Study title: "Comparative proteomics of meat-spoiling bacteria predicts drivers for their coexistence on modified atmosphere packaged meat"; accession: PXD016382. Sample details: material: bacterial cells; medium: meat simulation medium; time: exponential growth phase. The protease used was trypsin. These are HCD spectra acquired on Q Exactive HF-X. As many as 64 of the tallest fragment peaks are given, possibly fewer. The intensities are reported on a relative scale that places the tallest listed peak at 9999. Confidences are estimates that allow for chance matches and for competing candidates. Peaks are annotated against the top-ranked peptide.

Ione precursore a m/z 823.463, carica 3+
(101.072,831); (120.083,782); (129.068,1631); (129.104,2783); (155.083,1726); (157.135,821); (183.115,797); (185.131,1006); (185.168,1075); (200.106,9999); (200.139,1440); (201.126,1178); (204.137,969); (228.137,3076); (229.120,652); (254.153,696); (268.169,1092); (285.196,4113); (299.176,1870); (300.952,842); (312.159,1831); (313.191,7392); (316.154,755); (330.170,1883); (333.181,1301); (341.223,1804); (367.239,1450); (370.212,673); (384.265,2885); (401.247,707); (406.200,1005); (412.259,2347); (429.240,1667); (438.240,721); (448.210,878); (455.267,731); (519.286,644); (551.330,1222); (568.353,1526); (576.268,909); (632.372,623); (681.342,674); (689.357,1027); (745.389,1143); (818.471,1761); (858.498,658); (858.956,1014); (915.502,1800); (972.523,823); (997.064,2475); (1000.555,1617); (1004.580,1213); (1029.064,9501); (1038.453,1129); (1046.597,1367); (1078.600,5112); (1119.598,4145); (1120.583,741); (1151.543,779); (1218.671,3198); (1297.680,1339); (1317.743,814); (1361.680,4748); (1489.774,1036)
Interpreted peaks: y2 (204.137), y3 (333.181), y4 (448.210), y5 (576.268), y6 (689.357), y9 (1038.453), y10 (1151.543), y12 (1361.680), y12++ (681.342), y13 (1489.774), y13++ (745.389), y15++ (858.956), y16++ (915.502), y18++ (1000.555), y19++ (1029.064), y20++ (1078.600), b2 (129.068), b3 (200.106), b4 (313.191), b5 (412.259), y1-H2O (129.104), y3-NH3 (316.154), y12-CH4SO (1297.680), y19-CH4SO++ (997.064), y20-CH4SO++ (1046.597), a2 (101.072), a4 (285.196), a5 (384.265), int. AL-CO (157.135), int. AL (185.131), int. LN (228.137), int. DI (229.120), int. LLN (341.223)
Sequence: GAALVGGLLNIKPILSM(ox)DIQDEGK
Chance of being right: 99%
Mods: oxidation on M17
Molecular formula: C108H186N28O35S
Calculated mass: 2467.3356 Da
Precursor neutral mass: 2467.367 Da
Probable co-eluting peptide: LSEVVDSVSVLLSGDK/2 at m/z 823.96, with b2 (201.126), b3 (330.170), y4 (406.200), b4 (429.240), y5 (519.286), y6 (632.372), y8 (818.471), y10 (1004.580), y11 (1119.598), y12 (1218.671), y13 (1317.743)